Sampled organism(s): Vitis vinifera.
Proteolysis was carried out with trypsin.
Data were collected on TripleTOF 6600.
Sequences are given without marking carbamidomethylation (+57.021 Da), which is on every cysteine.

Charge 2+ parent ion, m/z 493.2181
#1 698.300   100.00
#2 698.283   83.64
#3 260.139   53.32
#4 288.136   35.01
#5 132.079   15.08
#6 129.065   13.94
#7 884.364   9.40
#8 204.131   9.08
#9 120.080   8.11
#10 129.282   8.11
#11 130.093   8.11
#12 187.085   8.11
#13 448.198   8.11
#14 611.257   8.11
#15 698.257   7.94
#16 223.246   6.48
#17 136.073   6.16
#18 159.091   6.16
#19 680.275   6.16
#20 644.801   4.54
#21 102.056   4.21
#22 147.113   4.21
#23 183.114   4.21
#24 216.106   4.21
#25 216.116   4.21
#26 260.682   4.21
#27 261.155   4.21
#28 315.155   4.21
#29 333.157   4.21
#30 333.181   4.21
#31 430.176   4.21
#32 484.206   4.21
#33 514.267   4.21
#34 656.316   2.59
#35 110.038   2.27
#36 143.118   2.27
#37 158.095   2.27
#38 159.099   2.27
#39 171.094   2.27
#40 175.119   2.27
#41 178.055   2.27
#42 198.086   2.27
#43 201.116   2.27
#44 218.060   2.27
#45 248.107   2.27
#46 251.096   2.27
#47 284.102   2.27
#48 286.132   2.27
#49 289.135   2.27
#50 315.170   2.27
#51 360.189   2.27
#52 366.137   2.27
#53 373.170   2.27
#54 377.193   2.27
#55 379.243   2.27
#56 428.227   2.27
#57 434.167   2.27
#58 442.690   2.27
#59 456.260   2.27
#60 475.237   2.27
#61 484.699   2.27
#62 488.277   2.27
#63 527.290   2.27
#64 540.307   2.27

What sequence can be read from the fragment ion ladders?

With m/z 493.2181 and charge 2+, the precursor has a neutral mass of 984.422 Da.

y ions: C-terminus first, starting mass water plus a proton (19.018):
y1 147.113: +128.095 = K
y2 204.131: +57.018 = G
y3 333.181: +129.050 = E
y4 448.198: +115.017 = D
y5 611.257: +163.059 = Y
y6 698.300: +87.043 = S
y7 884.364: +186.064 = W
The gap from the last y ion to the whole peptide (MH+) is 101.06, which corresponds to T

Peptide matched to the spectrum: TWSYDEGK, computed mass 984.419 Da.

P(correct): 99%
Annotated peaks:
immonium E 102.056
immonium Y 136.073
y1 147.113
immonium W 159.091
y2 204.131
internal SY 251.096
a2 260.139
b2 288.136
b2+i 289.135
y3-H2O 315.170
y3 333.181
y4-H2O 430.176
y7-NH3^2 434.167
y7^2 442.690
y4 448.198
prec-H2O^2 484.206
prec-NH3^2 484.699
y5 611.257
y6-H2O 680.275
y6 698.300
y7 884.364